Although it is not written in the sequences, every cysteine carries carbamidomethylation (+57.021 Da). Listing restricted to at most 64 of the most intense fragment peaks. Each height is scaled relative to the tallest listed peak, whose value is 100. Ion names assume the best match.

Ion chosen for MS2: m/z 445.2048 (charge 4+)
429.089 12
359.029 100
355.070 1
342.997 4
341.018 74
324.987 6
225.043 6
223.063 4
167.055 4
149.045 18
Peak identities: no ion series assigned
Match: SDAGQTGHGANGSPAGTHR
Match confidence: tentative
Observed mass: 1776.790 Da

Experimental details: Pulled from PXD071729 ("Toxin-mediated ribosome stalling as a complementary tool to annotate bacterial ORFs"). Sample source (organism): Mycobacterium tuberculosis H37Rv. The peptides result from digestion with trypsin. For these measurements the instrument was Orbitrap Eclipse.